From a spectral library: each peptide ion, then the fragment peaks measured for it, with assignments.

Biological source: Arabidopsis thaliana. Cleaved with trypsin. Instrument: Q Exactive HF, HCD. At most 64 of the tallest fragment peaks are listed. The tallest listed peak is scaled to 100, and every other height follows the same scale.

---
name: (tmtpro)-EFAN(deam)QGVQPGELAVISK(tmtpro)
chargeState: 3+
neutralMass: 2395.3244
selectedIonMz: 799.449
MZ: [101.071, 102.055, 110.072, 120.081, 136.076, 155.081, 157.097, 175.119, 187.071, 230.170, 232.177, 243.134, 244.093, 256.129, 284.123, 300.155, 305.214, 355.160, 362.235, 369.213, 388.287, 394.172, 395.153, 397.207, 418.298, 428.235, 428.736, 434.256, 440.250, 450.234, 451.319, 468.245, 472.324, 476.738, 538.352, 542.291, 542.792, 543.294, 567.313, 578.309, 580.366, 581.326, 604.360, 638.382, 651.435, 652.360, 684.350, 750.503, 767.387, 783.419, 821.540, 871.972, 895.446, 952.467, 1021.567, 1023.548, 1051.536, 1127.549, 1151.604, 1179.594, 1217.740, 1441.742, 1442.749, 1443.751]
y: [13, 9, 12, 18, 17, 29, 8, 19, 16, 31, 7, 6, 11, 12, 87, 10, 23, 6, 6, 12, 13, 7, 6, 37, 6, 10, 15, 26, 12, 6, 82, 28, 32, 19, 100, 10, 24, 26, 11, 12, 6, 26, 7, 6, 71, 52, 6, 32, 41, 9, 21, 6, 32, 40, 35, 13, 41, 7, 7, 58, 6, 9, 12, 16]
annotation: ["immonium Q", "immonium E", null, "immonium F", null, "internal-PG", "internal-GV", null, "internal-AN(deam)", null, null, "internal-EL", "internal-N(deam)Q", null, "internal-PGE", "internal-GEL", "whole tag", null, null, null, null, null, null, "internal-PGEL", null, null, null, "b1", null, null, "y1", "internal-PGELA", null, null, "y2", null, null, null, "internal-PGELAV", null, null, "b2", null, null, "y3", "b3", null, "y4", "b4", null, "y5", null, "b5", "b6", null, null, "b7", null, "a8", "b8", "y9", null, null, null]
Confidence in the match: 99%

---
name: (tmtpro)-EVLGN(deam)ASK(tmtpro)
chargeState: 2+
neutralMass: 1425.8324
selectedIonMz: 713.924
MZ: [136.076, 173.150, 175.119, 230.171, 232.177, 248.194, 305.215, 376.252, 388.288, 392.247, 406.262, 434.257, 451.320, 475.320, 493.295, 501.337, 505.332, 533.326, 537.313, 538.353, 548.374, 564.405, 606.379, 609.390, 610.319, 618.416, 642.358, 643.357, 645.426, 646.410, 672.405, 673.408, 677.416, 679.431, 681.394, 693.409, 703.431, 721.443, 724.416, 736.454, 741.359, 761.458, 766.464, 781.438, 818.459, 823.487, 865.459, 889.495, 894.523, 976.530, 978.543, 993.590, 1197.682, 1203.654, 1204.656, 1205.656, 1207.685, 1253.725, 1266.723, 1267.720, 1268.735, 1269.729, 1270.731, 1271.734]
y: [8, 11, 13, 96, 20, 8, 57, 20, 18, 14, 13, 85, 100, 7, 12, 8, 14, 55, 9, 34, 6, 34, 11, 94, 15, 6, 7, 10, 7, 37, 11, 13, 25, 10, 23, 7, 18, 9, 24, 6, 8, 7, 8, 38, 61, 14, 27, 14, 21, 6, 7, 13, 7, 6, 8, 10, 7, 8, 10, 14, 22, 31, 41, 48]
annotation: [null, null, null, null, null, null, "whole tag", null, null, null, "a1", "b1", "y1", null, null, null, "a2", "b2", null, "y2", null, null, null, "y3", null, "a3", null, null, null, "b3", null, null, null, null, null, null, "b4", null, "y4", null, null, null, null, "y5", "b5", null, null, "b6", "y6", "b7", null, "y7", null, null, null, null, null, null, null, null, null, null, null, null]
Confidence in the match: 99%

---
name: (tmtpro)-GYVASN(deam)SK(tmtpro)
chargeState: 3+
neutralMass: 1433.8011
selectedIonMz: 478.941
MZ: [101.071, 102.055, 105.066, 110.072, 113.071, 115.051, 136.076, 141.066, 157.061, 159.077, 173.150, 175.072, 175.119, 185.056, 186.040, 194.648, 199.108, 203.066, 227.103, 230.171, 232.177, 240.098, 244.093, 244.130, 262.151, 269.680, 272.088, 281.680, 290.098, 305.214, 309.674, 318.188, 334.242, 355.162, 362.236, 388.288, 392.247, 433.273, 450.318, 451.320, 490.295, 497.305, 508.343, 520.342, 524.295, 525.300, 538.353, 575.385, 596.373, 603.379, 605.356, 618.343, 623.376, 624.368, 635.369, 636.360, 653.379, 667.410, 695.405, 722.401, 733.416, 740.411, 811.450, 861.476]
y: [3, 2, 3, 3, 2, 2, 9, 2, 6, 4, 1, 7, 3, 4, 4, 3, 15, 12, 11, 14, 3, 3, 2, 3, 4, 4, 2, 8, 2, 17, 2, 2, 2, 8, 38, 9, 2, 7, 2, 52, 24, 35, 2, 2, 4, 100, 33, 12, 17, 12, 2, 2, 2, 48, 4, 2, 13, 2, 12, 3, 3, 8, 2, 2]
annotation: [null, null, null, null, null, null, "immonium Y", "internal-AS-H2O", null, "internal-AS", null, "internal-SN(deam)-CO", null, "internal-SN(deam)-H2O", null, null, null, "internal-SN(deam)", null, null, null, null, null, null, null, "y2^2+", "internal-SN(deam)S-H2O", null, "internal-SN(deam)S", "whole tag", null, "y3-H2O^2+", "a1", null, "b1", null, null, null, null, "y1", null, "a2", null, "y2-H2O", null, "b2", "y2", null, "a3", null, null, null, null, "b3", "y3-H2O", null, "y3", "a4", "b4", "y4-H2O", null, "y4", "y5", null]
Confidence in the match: 99%

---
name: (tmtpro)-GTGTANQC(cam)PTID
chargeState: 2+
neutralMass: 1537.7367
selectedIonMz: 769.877
MZ: [158.092, 171.113, 175.119, 181.097, 187.144, 199.108, 215.139, 229.130, 230.170, 243.109, 247.129, 294.181, 305.214, 330.177, 337.694, 341.128, 347.203, 359.139, 362.237, 376.288, 394.715, 404.283, 444.722, 445.229, 450.231, 463.283, 467.749, 475.320, 520.306, 533.304, 547.764, 590.347, 603.342, 621.352, 674.380, 692.389, 705.373, 719.404, 760.405, 760.904, 806.432, 816.421, 819.416, 823.461, 833.447, 888.436, 906.455, 934.491, 948.473, 1063.500, 1066.530, 1074.543, 1094.523, 1134.537, 1308.650, 1362.666, 1363.670, 1364.676, 1365.673, 1377.679, 1378.678, 1380.688, 1381.690, 1382.695]
y: [9, 17, 36, 30, 9, 21, 7, 7, 22, 11, 11, 9, 19, 9, 12, 16, 7, 6, 7, 20, 6, 31, 9, 22, 9, 7, 12, 6, 8, 9, 12, 14, 8, 30, 6, 38, 17, 7, 7, 7, 24, 6, 7, 7, 71, 7, 11, 32, 45, 8, 10, 6, 15, 25, 8, 6, 11, 15, 22, 12, 20, 34, 54, 100]
annotation: [null, null, null, null, null, null, null, null, null, null, "y2", null, "whole tag", null, null, null, null, null, "b1", null, null, null, null, "y4", null, "b2", null, null, "b3", null, null, null, "b4-H2O", "b4", "b5-H2O", "b5", null, null, null, null, "b6", null, null, null, null, null, null, "b7", null, null, "a8", null, "b8", null, null, null, null, null, null, null, null, null, null, null]
Confidence in the match: 99%

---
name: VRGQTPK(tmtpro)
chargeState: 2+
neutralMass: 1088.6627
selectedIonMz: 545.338
MZ: [103.837, 103.948, 110.072, 113.071, 115.087, 136.331, 175.119, 185.103, 186.087, 197.128, 219.630, 230.171, 239.151, 256.177, 274.690, 287.135, 296.171, 305.214, 313.198, 369.200, 388.238, 388.287, 392.250, 393.255, 424.229, 441.254, 451.320, 487.208, 487.292, 498.276, 514.310, 523.326, 527.818, 536.827, 542.305, 548.373, 649.422, 657.368, 679.384, 834.500, 842.489, 860.505, 873.509, 885.512, 888.518, 889.523, 890.524, 900.519, 912.511, 914.528, 915.517, 916.523, 917.526, 929.537, 932.545, 933.549, 934.404, 934.449, 934.551, 935.402, 960.551, 961.545, 963.548, 964.563]
y: [4, 4, 4, 2, 3, 2, 3, 2, 3, 3, 3, 11, 24, 8, 3, 2, 3, 6, 6, 2, 2, 2, 3, 7, 3, 3, 7, 3, 4, 3, 6, 7, 3, 2, 6, 32, 8, 19, 2, 8, 2, 11, 3, 4, 4, 4, 9, 3, 4, 3, 4, 9, 16, 31, 32, 49, 2, 3, 100, 2, 3, 4, 5, 3]
annotation: [null, null, null, null, null, null, null, null, null, null, null, null, "b2-NH3", "b2", null, "internal-GQT", "b3-NH3", "whole tag", "b3", null, null, null, null, null, "b4-NH3", "b4", "y1", null, "y6-NH3^2+", null, "a5", null, null, "precursor-NH3^2+", "b5", "y2", "y3", null, null, "y5", null, null, null, null, null, null, null, null, null, null, null, null, null, null, null, null, null, null, null, null, null, null, null, null]
Confidence in the match: 98%

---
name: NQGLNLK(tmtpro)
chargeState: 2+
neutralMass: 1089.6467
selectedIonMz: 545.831
MZ: [101.071, 102.055, 110.072, 112.087, 115.051, 115.087, 120.081, 136.076, 141.102, 158.092, 159.092, 169.097, 175.119, 184.072, 186.124, 198.087, 200.140, 201.124, 209.056, 214.119, 219.534, 226.082, 227.103, 228.135, 230.171, 231.098, 232.178, 243.109, 265.093, 266.078, 271.140, 276.167, 283.103, 300.130, 305.214, 344.172, 351.166, 361.199, 376.251, 388.288, 405.256, 433.252, 450.316, 451.320, 461.305, 505.294, 518.342, 535.306, 550.389, 564.404, 570.268, 587.294, 648.388, 661.423, 678.447, 731.389, 750.504, 791.529, 848.552, 932.458, 934.540, 935.472, 935.538, 936.477]
y: [5, 16, 21, 7, 10, 6, 12, 30, 7, 13, 11, 8, 46, 6, 23, 6, 6, 5, 9, 16, 6, 28, 6, 5, 24, 5, 7, 42, 8, 6, 6, 40, 15, 26, 33, 7, 6, 28, 11, 20, 8, 43, 5, 100, 7, 12, 6, 6, 15, 29, 8, 23, 7, 9, 21, 8, 5, 5, 13, 7, 5, 6, 8, 15]
annotation: ["immonium Q", null, null, null, null, null, null, null, null, null, null, null, null, null, null, null, null, null, null, null, null, "b2-NH3", null, null, null, null, null, "b2", null, null, null, null, "b3-NH3", "b3", "whole tag", null, null, null, null, null, null, null, null, "y1", null, null, null, null, null, "y2", null, null, null, "y3-NH3", "y3", null, null, "y4", "y5", null, null, null, null, null]
Confidence in the match: 99%